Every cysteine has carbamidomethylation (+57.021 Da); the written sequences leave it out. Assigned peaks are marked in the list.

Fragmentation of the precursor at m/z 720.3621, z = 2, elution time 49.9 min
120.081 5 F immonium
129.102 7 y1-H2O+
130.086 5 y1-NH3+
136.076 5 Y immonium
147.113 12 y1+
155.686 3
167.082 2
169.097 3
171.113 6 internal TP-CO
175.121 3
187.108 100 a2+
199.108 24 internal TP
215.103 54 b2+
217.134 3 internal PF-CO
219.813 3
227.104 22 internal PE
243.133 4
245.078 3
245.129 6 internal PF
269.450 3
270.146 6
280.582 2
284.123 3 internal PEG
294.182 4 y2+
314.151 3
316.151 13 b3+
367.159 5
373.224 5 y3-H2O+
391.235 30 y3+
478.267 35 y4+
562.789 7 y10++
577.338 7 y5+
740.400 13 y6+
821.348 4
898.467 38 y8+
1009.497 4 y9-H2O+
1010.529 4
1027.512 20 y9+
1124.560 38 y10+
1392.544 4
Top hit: DVTPEGTYVSPFK - 0.90
Elemental formula: C66H98N14O22
Calculated mass: 1438.6980 Da
Intensity explained: 90%
From protein: Peroxisomal acyl-coenzyme A oxidase 3 (ACOX3, O15254)
Protein's organism: Homo sapiens
Residues whose order the peaks leave open: D1-V2, G6-T7

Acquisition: The sample comes from Homo sapiens. Fragmentation | HCD.